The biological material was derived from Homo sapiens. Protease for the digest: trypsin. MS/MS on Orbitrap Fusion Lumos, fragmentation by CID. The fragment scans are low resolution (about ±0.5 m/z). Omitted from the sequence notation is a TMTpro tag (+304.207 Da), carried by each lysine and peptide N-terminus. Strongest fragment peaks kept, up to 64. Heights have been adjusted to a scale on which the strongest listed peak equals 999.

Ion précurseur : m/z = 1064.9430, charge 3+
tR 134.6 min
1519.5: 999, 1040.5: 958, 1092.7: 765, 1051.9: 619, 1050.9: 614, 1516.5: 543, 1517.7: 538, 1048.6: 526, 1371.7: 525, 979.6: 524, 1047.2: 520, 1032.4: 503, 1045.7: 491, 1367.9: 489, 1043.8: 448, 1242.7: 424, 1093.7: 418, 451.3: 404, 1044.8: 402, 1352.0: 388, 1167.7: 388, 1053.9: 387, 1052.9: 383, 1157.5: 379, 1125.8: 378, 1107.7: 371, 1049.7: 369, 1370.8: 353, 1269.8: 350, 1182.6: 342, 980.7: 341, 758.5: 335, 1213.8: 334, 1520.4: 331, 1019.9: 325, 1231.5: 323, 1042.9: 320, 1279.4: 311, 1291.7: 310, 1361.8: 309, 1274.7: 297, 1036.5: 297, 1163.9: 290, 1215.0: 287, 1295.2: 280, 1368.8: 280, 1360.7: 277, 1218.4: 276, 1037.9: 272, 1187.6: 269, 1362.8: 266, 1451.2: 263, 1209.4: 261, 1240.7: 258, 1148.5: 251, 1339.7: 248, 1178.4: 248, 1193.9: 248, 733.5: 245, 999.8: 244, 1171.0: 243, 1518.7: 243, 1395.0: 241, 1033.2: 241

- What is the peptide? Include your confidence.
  {"VISEFVIPSVYWVEDQNKK": "secure, 99%"}

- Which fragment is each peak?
  451.3 y1; 1125.8 y4; 1240.7 y5; 1050.9 y12^2; 1157.5 y14^2; 1295.2 y16^2; 733.5 b4; 979.6 b6; 1092.7 b7; 1371.7 b18^2; 1107.7 y13^2 or y4-H2O; 980.7 b6+i; 1093.7 b7+i